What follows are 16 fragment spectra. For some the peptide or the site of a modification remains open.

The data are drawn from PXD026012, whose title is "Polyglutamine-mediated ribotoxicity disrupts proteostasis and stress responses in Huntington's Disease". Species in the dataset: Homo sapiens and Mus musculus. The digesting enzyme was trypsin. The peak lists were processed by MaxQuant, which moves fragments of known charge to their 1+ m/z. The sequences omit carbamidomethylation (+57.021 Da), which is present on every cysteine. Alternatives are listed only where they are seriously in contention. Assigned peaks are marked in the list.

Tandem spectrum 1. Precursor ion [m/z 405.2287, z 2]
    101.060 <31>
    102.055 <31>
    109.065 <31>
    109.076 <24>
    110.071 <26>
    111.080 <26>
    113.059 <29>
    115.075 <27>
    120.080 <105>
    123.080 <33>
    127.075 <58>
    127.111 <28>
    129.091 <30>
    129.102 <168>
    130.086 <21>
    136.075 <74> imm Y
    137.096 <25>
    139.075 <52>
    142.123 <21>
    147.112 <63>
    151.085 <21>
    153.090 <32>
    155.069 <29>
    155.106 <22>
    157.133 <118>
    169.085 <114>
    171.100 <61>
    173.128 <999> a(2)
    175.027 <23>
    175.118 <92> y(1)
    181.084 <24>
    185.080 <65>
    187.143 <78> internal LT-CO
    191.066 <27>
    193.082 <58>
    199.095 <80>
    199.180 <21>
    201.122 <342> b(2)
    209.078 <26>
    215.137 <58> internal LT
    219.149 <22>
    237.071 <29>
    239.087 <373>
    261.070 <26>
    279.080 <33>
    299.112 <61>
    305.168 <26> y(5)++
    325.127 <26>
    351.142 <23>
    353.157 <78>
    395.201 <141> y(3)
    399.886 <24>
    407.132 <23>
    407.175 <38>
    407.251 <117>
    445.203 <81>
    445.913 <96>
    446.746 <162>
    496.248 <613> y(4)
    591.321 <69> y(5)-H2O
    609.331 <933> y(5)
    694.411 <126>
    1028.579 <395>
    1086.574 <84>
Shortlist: {"SLLTYGR": "toss-up"}

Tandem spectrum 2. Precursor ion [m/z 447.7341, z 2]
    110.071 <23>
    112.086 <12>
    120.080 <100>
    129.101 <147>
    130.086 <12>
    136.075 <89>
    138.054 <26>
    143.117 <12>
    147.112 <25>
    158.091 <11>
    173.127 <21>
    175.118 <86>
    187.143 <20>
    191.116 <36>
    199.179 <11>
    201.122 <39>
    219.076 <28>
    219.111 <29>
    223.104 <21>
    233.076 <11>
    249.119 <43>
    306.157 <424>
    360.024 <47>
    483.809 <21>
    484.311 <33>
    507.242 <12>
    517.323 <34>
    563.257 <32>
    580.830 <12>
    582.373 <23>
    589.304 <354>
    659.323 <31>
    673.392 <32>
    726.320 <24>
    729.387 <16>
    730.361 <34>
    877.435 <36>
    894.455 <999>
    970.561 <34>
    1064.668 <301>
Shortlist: no reliable match

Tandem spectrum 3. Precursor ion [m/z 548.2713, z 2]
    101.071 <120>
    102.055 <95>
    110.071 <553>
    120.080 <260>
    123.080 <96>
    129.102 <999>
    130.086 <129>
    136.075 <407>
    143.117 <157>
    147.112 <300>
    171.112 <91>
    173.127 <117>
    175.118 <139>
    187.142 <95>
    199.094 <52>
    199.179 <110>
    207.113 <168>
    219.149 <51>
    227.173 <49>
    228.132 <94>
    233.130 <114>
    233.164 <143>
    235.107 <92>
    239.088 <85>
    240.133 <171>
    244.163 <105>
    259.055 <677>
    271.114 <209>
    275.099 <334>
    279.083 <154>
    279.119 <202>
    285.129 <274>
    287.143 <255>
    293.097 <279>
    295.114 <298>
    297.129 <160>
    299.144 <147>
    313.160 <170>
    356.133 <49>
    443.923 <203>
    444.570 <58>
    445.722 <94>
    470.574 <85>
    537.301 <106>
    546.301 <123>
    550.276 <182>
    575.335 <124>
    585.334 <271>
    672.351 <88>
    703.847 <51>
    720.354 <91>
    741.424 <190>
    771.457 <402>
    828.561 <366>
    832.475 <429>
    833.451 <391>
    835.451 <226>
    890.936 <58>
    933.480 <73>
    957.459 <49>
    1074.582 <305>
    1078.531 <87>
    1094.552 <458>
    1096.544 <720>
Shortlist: none found

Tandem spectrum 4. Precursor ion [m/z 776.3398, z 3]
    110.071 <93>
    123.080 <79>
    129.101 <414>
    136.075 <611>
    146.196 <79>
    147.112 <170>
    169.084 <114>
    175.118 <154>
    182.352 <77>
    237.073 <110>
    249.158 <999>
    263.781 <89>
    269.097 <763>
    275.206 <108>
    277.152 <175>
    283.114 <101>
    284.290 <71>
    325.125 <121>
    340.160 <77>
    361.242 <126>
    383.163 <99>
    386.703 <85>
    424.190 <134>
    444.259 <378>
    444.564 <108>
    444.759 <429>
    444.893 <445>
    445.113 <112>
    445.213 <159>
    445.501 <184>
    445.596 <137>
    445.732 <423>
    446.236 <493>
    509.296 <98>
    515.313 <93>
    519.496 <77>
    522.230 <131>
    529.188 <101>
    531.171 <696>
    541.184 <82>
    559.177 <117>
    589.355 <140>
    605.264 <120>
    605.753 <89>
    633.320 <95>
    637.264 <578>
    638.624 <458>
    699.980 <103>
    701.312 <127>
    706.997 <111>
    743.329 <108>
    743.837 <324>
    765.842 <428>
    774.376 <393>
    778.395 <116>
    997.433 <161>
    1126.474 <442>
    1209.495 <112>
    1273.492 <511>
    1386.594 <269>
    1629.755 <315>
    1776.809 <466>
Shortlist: no confident match

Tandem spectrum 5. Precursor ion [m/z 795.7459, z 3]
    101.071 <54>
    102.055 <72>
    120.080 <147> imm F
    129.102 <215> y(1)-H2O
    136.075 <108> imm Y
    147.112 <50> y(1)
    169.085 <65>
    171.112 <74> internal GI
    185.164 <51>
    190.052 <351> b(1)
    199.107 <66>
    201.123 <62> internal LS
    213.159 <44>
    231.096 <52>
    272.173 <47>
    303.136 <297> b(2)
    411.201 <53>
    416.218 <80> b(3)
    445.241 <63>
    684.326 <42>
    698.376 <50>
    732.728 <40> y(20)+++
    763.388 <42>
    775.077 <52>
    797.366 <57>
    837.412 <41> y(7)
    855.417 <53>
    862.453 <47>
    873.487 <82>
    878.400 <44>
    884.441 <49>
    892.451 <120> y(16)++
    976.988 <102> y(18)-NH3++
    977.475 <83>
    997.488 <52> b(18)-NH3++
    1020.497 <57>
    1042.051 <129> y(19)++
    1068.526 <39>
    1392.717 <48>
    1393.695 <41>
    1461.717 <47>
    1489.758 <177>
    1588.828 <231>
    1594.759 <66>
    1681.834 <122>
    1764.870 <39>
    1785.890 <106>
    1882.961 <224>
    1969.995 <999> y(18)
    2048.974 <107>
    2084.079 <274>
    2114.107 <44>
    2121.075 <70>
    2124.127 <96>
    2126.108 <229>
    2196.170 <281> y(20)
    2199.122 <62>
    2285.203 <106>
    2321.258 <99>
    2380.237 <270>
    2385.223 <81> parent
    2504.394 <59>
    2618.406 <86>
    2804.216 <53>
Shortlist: {"[Acetyl]-M[Oxidation]LLSVTSRPGISTFGYNKNNK": "very likely"}
Formula: C104H169N29O33S
Matched intensity: 45%
Bond coverage: 6 of 20

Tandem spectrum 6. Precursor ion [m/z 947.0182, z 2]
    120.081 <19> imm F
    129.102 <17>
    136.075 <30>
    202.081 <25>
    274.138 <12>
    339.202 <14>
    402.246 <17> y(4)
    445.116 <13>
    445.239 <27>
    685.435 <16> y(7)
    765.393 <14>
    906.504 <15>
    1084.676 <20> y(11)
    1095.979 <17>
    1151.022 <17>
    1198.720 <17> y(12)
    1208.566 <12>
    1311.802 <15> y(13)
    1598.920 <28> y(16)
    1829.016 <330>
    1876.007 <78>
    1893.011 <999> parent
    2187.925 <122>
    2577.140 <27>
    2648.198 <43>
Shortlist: {"FM[Oxidation]GTELNGKTLGILGLGR": "very likely"}
Formula: C83H141N23O25S
Matched intensity: 58%
Bond coverage: 6 of 17

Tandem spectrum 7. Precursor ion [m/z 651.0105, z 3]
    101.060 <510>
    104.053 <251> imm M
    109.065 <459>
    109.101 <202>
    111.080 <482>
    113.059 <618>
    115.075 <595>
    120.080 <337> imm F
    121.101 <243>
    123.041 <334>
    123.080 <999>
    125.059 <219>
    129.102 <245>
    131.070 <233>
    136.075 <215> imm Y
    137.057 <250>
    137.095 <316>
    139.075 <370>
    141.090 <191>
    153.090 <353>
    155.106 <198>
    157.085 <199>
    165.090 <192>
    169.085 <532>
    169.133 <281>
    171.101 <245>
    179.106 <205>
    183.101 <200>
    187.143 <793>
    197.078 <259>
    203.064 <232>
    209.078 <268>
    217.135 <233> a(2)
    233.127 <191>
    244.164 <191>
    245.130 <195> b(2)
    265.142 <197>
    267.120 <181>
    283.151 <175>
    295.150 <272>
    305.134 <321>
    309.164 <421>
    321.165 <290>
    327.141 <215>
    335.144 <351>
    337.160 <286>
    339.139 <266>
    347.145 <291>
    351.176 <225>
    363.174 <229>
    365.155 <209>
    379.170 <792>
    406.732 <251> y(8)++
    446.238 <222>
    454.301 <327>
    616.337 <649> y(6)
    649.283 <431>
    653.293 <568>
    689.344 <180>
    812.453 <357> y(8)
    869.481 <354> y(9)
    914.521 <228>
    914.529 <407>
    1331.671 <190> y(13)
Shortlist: {"IMYVLPFSMGPVGSPLSR": "very likely"}
Formula: C90H143N21O23S2
Matched intensity: 15%
Bond coverage: 5 of 17

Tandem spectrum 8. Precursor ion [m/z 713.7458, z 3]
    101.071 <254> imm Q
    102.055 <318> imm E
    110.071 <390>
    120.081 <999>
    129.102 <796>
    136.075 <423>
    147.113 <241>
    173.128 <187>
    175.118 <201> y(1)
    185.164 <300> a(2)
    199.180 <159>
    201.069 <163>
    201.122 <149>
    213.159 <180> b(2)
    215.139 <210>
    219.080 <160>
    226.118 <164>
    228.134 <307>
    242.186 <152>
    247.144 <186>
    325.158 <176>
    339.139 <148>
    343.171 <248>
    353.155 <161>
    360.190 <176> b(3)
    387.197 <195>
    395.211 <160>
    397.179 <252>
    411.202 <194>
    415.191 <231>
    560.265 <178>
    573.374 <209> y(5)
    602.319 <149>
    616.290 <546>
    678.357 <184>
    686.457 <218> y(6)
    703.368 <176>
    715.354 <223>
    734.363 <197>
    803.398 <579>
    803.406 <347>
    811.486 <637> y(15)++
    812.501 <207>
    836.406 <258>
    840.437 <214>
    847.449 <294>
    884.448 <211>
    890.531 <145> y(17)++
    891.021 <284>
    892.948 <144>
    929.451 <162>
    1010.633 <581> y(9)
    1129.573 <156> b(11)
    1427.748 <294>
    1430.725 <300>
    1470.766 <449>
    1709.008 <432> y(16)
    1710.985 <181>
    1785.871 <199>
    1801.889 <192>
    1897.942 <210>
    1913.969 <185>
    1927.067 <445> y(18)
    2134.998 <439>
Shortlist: {"VLM[Oxidation]ASPVGKTEPQVLATLLR": "very likely"}
Formula: C95H167N25O28S
Matched intensity: 24%
Bond coverage: 8 of 19

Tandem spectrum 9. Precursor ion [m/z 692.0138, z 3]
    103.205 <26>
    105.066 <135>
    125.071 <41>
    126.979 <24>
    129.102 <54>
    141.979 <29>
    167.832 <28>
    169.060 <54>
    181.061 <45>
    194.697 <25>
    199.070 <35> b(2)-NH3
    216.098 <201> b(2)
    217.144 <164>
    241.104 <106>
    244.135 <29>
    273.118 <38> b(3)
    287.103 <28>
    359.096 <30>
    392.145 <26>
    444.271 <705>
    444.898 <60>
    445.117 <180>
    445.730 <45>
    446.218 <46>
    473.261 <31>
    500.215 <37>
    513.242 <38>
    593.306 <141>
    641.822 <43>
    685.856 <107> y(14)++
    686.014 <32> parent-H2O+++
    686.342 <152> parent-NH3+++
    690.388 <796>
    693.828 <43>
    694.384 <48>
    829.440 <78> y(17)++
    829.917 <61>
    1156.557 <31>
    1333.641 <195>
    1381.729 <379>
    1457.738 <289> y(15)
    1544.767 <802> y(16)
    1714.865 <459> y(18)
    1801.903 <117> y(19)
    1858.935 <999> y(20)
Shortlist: {"SQGSGLSSGGAGEGQGPKKQTR": "very likely"}
Formula: C82H140N30O33
Matched intensity: 47%
Bond coverage: 7 of 21

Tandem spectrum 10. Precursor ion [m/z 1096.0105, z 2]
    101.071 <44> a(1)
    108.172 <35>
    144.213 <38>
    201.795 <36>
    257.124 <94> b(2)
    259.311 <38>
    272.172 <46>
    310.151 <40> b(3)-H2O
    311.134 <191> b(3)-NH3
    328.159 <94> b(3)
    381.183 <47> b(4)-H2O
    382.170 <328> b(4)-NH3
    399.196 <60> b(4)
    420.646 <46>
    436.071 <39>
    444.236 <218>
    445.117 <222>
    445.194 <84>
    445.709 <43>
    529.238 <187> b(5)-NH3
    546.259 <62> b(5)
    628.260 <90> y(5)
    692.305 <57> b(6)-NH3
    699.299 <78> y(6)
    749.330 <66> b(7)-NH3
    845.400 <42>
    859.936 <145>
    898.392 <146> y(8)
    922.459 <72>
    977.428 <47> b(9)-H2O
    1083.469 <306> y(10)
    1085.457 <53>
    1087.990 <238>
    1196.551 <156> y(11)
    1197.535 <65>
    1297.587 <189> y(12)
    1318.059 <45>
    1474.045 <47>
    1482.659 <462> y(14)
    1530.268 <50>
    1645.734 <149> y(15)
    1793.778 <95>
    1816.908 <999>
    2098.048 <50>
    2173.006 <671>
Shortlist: {"QQAAFYGQTLGQAQAHSQEQ": "very likely"}
Formula: C93H139N29O33
Matched intensity: 46%
Bond coverage: 11 of 19

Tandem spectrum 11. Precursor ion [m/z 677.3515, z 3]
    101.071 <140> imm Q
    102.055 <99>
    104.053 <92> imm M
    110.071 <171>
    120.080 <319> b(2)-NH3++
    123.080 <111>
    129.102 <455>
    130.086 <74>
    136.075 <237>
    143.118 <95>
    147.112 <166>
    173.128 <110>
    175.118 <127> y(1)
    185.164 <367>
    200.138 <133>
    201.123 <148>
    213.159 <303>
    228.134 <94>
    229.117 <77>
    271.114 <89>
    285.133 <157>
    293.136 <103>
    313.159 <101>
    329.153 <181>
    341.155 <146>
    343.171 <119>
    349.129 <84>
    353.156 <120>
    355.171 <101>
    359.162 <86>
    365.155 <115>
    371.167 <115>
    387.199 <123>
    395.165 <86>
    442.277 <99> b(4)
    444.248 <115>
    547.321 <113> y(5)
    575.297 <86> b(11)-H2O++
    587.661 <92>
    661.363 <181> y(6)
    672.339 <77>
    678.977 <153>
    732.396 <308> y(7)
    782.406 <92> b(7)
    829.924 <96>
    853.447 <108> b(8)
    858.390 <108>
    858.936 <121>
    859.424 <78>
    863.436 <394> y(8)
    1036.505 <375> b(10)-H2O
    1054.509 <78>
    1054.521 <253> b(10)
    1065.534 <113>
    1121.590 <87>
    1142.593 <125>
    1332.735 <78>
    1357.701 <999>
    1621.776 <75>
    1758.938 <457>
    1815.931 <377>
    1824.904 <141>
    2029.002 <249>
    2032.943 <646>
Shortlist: {"VRVSPQDANSLMANGTLTR": "near certain"}
Formula: C83H144N28O29S
Matched intensity: 24%
Bond coverage: 9 of 18

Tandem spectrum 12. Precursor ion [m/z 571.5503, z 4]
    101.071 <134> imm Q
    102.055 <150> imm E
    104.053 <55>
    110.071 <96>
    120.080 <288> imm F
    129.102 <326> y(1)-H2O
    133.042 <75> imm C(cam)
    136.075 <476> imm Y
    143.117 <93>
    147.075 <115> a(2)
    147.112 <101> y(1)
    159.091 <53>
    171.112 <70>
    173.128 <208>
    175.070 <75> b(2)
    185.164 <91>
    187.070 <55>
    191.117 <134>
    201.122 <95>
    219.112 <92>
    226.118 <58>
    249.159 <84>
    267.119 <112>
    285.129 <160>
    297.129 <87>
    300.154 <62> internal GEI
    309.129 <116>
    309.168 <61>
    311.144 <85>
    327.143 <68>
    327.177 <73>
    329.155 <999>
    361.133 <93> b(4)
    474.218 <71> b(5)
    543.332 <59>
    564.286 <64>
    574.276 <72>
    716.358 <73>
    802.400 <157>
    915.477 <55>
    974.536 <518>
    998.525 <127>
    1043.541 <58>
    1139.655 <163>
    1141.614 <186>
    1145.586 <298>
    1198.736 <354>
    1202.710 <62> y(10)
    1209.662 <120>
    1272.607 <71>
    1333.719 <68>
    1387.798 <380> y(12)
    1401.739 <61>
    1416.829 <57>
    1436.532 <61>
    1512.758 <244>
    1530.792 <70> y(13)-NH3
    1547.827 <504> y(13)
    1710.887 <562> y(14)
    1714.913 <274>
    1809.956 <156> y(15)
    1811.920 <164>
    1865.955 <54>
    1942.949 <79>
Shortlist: {"SSGEIVYCGQVFEKSPLRVK": "very likely"}
Formula: C101H163N27O31S
Matched intensity: 37%
Bond coverage: 8 of 19

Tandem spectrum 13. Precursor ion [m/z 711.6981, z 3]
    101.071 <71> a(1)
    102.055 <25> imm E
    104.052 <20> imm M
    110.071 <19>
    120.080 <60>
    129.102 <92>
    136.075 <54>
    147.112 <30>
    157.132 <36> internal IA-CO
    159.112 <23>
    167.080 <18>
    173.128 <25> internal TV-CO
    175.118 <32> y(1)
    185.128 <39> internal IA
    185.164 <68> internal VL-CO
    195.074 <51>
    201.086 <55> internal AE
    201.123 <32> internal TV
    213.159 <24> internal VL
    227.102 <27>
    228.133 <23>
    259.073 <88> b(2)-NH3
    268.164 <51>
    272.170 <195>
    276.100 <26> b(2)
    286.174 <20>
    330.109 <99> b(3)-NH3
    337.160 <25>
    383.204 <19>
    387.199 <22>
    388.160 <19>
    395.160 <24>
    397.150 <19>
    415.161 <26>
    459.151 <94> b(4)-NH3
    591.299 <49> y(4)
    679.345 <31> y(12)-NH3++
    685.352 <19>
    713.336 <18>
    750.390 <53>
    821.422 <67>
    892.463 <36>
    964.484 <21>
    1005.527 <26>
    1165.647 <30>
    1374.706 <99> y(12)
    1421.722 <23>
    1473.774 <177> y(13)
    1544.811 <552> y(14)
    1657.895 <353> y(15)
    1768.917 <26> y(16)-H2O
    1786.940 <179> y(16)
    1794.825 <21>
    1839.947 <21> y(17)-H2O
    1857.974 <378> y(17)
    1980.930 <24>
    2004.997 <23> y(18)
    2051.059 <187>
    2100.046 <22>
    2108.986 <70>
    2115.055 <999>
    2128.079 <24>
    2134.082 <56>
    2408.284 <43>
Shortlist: {"QM[Oxidation]AEIAVNAVLTVADMERR": "near certain"}
Formula: C88H153N27O30S2
Matched intensity: 51%
Bond coverage: 9 of 18

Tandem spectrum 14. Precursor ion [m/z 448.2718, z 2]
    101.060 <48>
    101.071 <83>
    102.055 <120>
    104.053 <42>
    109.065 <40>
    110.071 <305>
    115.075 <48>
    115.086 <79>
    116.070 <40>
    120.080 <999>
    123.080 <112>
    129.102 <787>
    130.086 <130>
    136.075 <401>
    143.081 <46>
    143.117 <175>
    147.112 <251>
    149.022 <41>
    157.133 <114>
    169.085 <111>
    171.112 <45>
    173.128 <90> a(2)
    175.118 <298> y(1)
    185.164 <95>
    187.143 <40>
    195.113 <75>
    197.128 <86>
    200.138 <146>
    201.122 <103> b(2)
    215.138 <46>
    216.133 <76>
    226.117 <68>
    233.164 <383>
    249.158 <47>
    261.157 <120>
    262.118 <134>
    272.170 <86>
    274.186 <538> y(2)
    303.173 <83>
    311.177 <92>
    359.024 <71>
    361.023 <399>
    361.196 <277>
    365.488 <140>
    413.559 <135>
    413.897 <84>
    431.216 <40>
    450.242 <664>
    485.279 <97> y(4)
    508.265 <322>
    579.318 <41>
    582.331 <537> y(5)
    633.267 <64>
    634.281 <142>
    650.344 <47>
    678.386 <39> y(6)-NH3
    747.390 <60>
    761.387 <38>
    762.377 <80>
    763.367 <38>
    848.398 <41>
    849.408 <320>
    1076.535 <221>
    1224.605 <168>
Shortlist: {"LSLPPNVR": "likely"}

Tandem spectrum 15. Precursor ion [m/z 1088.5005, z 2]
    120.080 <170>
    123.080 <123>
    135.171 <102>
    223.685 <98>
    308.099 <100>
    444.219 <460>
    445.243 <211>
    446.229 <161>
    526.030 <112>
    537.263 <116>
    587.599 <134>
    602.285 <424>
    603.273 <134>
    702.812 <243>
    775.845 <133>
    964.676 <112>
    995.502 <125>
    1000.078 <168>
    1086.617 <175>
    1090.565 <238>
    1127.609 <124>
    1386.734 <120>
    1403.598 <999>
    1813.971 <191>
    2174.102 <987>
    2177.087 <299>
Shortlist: unidentified

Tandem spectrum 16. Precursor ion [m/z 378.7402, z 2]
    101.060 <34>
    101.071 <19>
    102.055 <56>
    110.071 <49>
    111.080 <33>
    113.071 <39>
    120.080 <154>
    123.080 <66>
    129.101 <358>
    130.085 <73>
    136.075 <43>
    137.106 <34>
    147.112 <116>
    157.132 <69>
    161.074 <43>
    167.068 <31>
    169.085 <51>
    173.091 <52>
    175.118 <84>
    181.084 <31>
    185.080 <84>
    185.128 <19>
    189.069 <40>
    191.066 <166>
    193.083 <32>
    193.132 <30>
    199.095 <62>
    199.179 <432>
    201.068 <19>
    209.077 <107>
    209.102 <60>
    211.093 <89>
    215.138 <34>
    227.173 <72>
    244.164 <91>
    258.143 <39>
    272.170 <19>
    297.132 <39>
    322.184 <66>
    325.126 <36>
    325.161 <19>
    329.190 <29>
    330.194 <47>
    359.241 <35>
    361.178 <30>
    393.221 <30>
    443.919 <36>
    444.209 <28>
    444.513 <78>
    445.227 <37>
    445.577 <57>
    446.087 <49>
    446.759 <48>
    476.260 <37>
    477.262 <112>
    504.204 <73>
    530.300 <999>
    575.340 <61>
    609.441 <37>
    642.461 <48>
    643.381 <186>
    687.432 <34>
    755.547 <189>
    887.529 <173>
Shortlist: not identified